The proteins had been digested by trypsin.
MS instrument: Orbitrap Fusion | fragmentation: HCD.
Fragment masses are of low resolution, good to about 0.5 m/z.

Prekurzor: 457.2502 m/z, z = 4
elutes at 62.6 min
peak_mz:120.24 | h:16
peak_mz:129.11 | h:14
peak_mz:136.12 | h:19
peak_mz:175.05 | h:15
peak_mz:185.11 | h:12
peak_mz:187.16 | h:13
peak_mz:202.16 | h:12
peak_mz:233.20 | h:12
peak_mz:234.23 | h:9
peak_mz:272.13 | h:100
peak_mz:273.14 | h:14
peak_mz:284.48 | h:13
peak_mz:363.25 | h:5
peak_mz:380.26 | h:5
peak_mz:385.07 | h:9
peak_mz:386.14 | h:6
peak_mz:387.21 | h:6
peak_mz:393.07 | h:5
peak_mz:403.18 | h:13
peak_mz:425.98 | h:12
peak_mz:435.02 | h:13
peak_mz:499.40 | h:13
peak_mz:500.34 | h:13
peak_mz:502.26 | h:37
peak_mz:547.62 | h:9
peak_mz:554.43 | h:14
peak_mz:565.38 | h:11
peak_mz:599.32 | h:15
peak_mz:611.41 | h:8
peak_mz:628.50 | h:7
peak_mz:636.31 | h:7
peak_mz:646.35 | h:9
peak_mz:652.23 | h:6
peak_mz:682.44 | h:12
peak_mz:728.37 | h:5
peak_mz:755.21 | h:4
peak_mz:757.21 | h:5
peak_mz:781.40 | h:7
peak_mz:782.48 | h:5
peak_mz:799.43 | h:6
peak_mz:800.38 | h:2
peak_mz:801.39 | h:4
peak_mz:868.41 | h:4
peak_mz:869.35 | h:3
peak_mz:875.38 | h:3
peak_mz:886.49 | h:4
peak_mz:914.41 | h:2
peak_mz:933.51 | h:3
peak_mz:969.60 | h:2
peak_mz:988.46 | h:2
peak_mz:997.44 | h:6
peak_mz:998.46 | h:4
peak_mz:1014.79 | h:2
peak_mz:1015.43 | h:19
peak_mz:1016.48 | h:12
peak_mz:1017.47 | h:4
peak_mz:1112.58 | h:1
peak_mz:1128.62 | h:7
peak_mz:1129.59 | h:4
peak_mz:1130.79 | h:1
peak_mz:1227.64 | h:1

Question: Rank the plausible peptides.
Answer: TLNHVYGTELVVLDPR
Match confidence: very strong, 99%

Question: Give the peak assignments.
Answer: 136.12 is imm. Y, 175.05 is y1, 187.16 is a2, 272.13 is y2, 393.07 is b7^2, 499.40 is b9-18^2, 599.32 is y5, 728.37 is b6, 868.41 is b8-18, 886.49 is b8, 997.44 is b9-18, 1015.43 is b9, 1016.48 is b9 13C, 1128.62 is b10, 1129.59 is b10 13C, 1227.64 is b11

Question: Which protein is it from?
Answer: Melanoma-associated antigen E1 (Magee1, Q6PCZ4), residues 754 to 769.